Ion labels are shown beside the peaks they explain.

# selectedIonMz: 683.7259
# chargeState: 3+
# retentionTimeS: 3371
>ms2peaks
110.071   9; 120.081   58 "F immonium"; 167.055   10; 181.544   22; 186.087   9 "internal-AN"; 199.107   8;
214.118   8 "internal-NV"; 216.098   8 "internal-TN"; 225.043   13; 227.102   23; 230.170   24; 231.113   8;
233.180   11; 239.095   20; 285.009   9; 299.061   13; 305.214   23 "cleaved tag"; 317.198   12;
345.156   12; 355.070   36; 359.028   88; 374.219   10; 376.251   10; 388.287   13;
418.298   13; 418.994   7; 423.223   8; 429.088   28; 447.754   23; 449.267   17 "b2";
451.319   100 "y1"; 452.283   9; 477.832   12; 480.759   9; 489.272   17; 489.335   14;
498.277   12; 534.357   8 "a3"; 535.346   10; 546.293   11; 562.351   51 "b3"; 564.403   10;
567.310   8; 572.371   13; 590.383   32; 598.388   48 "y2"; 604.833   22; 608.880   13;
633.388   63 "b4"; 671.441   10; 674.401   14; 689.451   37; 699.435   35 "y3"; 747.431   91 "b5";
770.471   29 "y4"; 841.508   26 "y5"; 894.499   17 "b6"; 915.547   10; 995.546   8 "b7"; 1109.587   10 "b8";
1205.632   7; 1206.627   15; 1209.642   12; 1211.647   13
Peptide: [TMTpro]-GSIANFTNVAATFK[TMTpro]
Reliability: 99%
Runners-up: none
PTMs: a TMTpro tag on the N-terminus and a TMTpro tag on K14
Chemical formula: C81[13C]14H151N19[15N]4O26
Monoisotopic mass: 2048.1552 Da
Bonds covered: 12 of 13
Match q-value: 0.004
Taxon: Mus musculus
Neutral mass: 2048.156 Da

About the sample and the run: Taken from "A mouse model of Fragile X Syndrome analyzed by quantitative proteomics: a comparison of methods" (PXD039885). Sample source (organism): Mus musculus. Proteins were subjected to digestion with trypsin. Instrument: Orbitrap Eclipse; fragmentation: HCD.